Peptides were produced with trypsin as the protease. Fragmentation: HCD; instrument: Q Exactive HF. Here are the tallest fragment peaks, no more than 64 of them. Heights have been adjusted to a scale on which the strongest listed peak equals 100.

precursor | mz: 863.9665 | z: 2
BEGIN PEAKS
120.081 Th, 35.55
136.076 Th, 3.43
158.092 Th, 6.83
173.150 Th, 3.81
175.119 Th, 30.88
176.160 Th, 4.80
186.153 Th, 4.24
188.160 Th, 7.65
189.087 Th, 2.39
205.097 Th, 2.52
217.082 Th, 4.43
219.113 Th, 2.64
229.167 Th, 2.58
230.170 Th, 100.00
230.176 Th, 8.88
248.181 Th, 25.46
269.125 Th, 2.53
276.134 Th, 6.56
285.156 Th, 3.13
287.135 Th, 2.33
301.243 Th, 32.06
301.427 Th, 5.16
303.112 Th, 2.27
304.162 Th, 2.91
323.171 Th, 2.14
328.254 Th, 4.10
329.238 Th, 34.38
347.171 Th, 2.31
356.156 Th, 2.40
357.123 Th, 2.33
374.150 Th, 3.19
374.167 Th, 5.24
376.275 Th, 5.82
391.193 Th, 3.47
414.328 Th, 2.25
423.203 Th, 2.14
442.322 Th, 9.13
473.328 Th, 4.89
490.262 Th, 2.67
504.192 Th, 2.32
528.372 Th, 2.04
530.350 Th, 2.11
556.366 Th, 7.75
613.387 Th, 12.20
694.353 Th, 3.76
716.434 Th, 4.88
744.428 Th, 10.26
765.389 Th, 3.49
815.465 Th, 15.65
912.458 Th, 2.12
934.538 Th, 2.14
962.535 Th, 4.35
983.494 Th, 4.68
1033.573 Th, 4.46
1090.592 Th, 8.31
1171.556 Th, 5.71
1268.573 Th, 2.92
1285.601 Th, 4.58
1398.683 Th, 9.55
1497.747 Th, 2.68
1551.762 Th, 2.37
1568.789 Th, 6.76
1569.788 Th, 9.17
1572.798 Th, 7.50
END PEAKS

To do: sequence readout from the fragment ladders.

A precursor at m/z 863.9665 with charge 2+ means a neutral mass of 1725.918 Da.

y series read C-terminus first; origin at water plus a proton (19.018):
y1 175.119: +156.101 = R
y2 304.162: +129.043 = E
y3 391.193: +87.031 = S
y4 490.262: +99.069 = V
y6 694.353: +204.091 = tentatively F + G, order unknown
y7 765.389: +71.036 = A
y8 912.458: +147.069 = F
y9 983.494: +71.036 = A
y11 1171.556: +188.062 = tentatively G + M, or S + T, order unknown
y12 1285.601: +114.045 = N
y13 1398.683: +113.082 = L/I
Delta mass, final y ion to intact peptide (MH+): 328.24 = V with the terminal +229.16

b ladder as read from the N-terminus, with a proton (1.007) as the base:
b1 329.238: +328.231 = V with the terminal +229.16
b2 442.322: +113.084 = L/I
b3 556.366: +114.044 = N
b4 613.387: +57.021 = G
b5 744.428: +131.041 = M
b6 815.465: +71.037 = A
b7 962.535: +147.070 = F
b8 1033.573: +71.038 = A
b9 1090.592: +57.019 = G

From b 1090.592, y 490.262 and the neutral mass: 147.08 = F

Spectrum assigned to [+229.1629]-VLNGMAFAGFVSER (calc. 1725.908 Da). The ladders do not distinguish L from I.

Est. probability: 99%
Marked peaks: 230.170 (intact tag), 120.081 (immonium F), 329.238 (b1), 301.243 (a1), 175.119 (y1), 815.465 (b6), 613.387 (b4), 744.428 (b5), 1398.683 (y13), 442.322 (b2), 1090.592 (b9), 556.366 (b3), 158.092 (y1-NH3), 276.134 (internal FAG), 1171.556 (y11), 374.167 (y3-NH3), 716.434 (a5), 983.494 (y9), 1285.601 (y12), 1033.573 (b8), 217.082 (internal SE), 962.535 (b7), 694.353 (y6), 765.389 (y7), 391.193 (y3), 374.150 (internal NGMA), 285.156 (internal LNG), 1268.573 (y12-NH3), 304.162 (y2), 490.262 (y4), 219.113 (internal AF), 205.097 (internal GF), 189.087 (internal SE-CO), 287.135 (y2-NH3), 347.171 (internal AFAG), 303.112 (internal NGM), 414.328 (a2), 423.203 (internal FAGF), 934.538 (a7), 912.458 (y8), 528.372 (a3)